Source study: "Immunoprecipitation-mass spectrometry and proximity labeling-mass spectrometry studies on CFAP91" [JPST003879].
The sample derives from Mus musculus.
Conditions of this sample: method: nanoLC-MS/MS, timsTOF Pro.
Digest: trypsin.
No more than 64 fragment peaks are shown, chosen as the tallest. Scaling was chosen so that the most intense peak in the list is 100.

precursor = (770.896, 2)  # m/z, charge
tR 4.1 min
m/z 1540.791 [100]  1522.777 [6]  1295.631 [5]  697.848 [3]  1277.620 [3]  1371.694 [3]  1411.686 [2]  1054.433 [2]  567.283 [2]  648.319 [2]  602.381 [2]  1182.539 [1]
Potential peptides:
1) [+57.0215]-TSHALQEDDKLVK [30%]
2) TSH[+57.0215]ALQEDDKLVK [25%]
Positional isomers that this scan does not fully resolve.
Measured neutral mass: 1539.777 Da
Explained peaks, taking the likeliest candidate: 567.283 (b5), 602.381 (y5), 648.319 (b11++), 697.848 (b12++), 1054.433 (b9), 1182.539 (b10), 1277.620 (b11-H2O), 1295.631 (b11), 1540.791 (p)